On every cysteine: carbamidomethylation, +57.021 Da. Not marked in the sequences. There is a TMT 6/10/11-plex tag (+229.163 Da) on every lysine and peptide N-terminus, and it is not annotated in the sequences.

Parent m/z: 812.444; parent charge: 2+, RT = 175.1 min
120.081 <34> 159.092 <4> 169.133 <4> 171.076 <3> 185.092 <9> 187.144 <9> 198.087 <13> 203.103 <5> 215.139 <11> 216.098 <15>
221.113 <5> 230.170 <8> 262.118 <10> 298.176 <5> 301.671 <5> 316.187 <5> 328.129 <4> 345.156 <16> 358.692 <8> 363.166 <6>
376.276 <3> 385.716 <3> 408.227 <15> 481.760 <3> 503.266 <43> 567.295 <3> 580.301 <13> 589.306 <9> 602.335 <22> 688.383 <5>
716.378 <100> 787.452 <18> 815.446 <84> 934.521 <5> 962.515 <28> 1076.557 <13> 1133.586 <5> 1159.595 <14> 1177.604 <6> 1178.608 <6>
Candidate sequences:
1. GTDVNVFNTILTT, 99%
Modified residues: only the fixed ones | Chemical formula: C69[13C]4H119N16[15N]O24 | Share of listed intensity explained: 83% | Backbone bonds with an ion: 8 of 12 | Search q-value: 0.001 | From protein: Annexin A1 (ANXA1, P04083) | Position in protein: 215-227 | Neutral mass: 1622.873 Da
Assigned peaks:
120.081 <34>(imm(F)) 159.092 <4>(?) 169.133 <4>(?) 171.076 <3>(?) 185.092 <9>(?) 187.144 <9>(int TI-CO) 198.087 <13>(int NT-H2O) 203.103 <5>(y_2-H2O) 215.139 <11>(int TI) 216.098 <15>(int NT)
221.113 <5>(y_2) 230.170 <8>(whole tag) 262.118 <10>(int FN) 298.176 <5>(?) 301.671 <5>(?) 316.187 <5>(y_3-H2O) 328.129 <4>(?) 345.156 <16>(int FNT-H2O) 358.692 <8>(?) 363.166 <6>(int FNT)
376.276 <3>(?) 385.716 <3>(?) 408.227 <15>(?) 481.760 <3>(?) 503.266 <43>(b_3) 567.295 <3>(?) 580.301 <13>(?) 589.306 <9>(?) 602.335 <22>(b_4) 688.383 <5>(a_5)
716.378 <100>(b_5) 787.452 <18>(a_6) 815.446 <84>(b_6) 934.521 <5>(a_7) 962.515 <28>(b_7) 1076.557 <13>(b_8) 1133.586 <5>(?) 1159.595 <14>(b_9-H2O) 1177.604 <6>(b_9) 1178.608 <6>(b_9 iso1)

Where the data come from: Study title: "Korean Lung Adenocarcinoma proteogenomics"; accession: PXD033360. The biological material was derived from Homo sapiens. Conditions of this sample: material: lung tissue; clinical group: never-smoker lung adenocarcinoma without EGFR or ALK alteration; extract: tryptic peptides, high-pH reversed-phase fraction, global proteome; fraction: 3. Digestion enzyme: trypsin. Acquisition: HCD on Q Exactive.